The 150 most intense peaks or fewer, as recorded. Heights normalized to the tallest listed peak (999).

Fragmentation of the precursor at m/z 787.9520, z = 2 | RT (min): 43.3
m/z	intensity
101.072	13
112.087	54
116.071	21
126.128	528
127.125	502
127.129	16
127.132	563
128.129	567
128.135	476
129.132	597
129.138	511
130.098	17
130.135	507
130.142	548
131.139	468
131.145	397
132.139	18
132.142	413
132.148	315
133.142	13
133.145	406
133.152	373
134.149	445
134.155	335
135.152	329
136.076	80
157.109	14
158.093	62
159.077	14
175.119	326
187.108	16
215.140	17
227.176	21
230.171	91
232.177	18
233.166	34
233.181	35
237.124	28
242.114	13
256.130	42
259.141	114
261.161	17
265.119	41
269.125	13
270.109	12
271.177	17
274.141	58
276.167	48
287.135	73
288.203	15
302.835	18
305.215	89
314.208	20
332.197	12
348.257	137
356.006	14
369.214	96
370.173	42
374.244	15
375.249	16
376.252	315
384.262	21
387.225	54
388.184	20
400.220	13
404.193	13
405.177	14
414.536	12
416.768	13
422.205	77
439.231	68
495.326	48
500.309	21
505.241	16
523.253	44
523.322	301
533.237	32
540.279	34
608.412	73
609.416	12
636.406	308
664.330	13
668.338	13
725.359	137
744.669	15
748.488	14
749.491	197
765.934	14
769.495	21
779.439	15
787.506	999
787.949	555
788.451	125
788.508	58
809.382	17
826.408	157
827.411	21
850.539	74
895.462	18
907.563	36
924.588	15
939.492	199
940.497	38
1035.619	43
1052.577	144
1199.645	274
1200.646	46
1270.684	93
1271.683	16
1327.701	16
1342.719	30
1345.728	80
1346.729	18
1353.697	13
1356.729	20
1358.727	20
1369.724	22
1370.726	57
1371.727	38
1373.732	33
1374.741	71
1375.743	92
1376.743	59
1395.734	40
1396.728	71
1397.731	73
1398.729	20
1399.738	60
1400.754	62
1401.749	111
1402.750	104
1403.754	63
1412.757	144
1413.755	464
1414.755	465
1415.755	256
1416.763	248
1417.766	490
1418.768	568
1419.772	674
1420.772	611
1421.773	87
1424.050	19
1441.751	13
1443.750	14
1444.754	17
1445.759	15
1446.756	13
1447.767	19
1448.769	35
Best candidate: [+304.2071]-AFIITGQTYTR
Certainty: 0.99
Other contenders: none
Modified residues: a TMTpro tag on the N-terminus; Precursor mass error: +6.7 ppm; Matched intensity: 64%; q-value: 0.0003; Organism: Mus musculus
Explained peaks: 129.132 (reporter ion); 128.129 (reporter ion); 127.132 (reporter ion); 787.949 (precursor(2+)); 130.142 (reporter ion); 126.128 (reporter ion); 129.138 (reporter ion); 130.135 (reporter ion); 127.125 (reporter ion); 128.135 (reporter ion); 131.139 (reporter ion); 134.149 (reporter ion); 132.142 (reporter ion); 133.145 (reporter ion); 131.145 (reporter ion); 133.152 (reporter ion); 134.155 (reporter ion); 135.152 (reporter ion); 175.119 (y1); 376.252 (b1); 132.148 (reporter ion); 636.406 (b3); 523.322 (b2); 1199.645 (y10); 939.492 (y8); 749.491 (b4); 826.408 (y7); 1052.577 (y9); 348.257 (a1); 725.359 (y6); 788.451 (precursor(2+) isotope); 259.141 (y2-NH3); 305.215 (tag ion); 136.076 (imm Y); 422.205 (y3-NH3); 850.539 (b5); 287.135 (int(TGQ)); 608.412 (a3); 439.231 (y3); 158.093 (y1-NH3); 112.087 (imm R-NH3); 495.326 (a2); 276.167 (y2); 1200.646 (y10 isotope); 523.253 (y4-NH3); 1035.619 (b7); 265.119 (int(TY)); 940.497 (y8 isotope); 907.563 (b6); 540.279 (y4); 233.166 (int(FI-CO)); 237.124 (int(TY-CO)); 827.411 (y7 isotope); 227.176 (int(II)); 388.184 (int(TGQT)); 132.139 (reporter ion); 809.382 (y7-NH3); 215.140 (int(IT)); 261.161 (int(FI)); 127.129 (reporter ion); 374.244 (int(FII)); 779.439 (precursor-NH3(2+)); 159.077 (int(TG)); 157.109 (y1-H2O); 269.125 (int(TGQ-H2O)); 101.072 (imm Q); 133.142 (reporter ion); 668.338 (y5); 400.220 (int(ITGQ)); 609.416 (a3 isotope)

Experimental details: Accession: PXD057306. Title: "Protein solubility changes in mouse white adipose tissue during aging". Biological source: Mus musculus. The study examines how protein solubility (the insoluble proteome) changes in mouse white adipose tissue with aging. Soluble and insoluble tissue fractions were labeled with 18-plex TMT, pooled into one mix, and analyzed as a series of basic pH reverse phase fractions. Experimental condition: run type: fraction series; material: white adipose tissue; fraction: basic pH reverse phase fraction 40. Digestion protease: trypsin. Instrument: Q Exactive HF (fragmentation by HCD).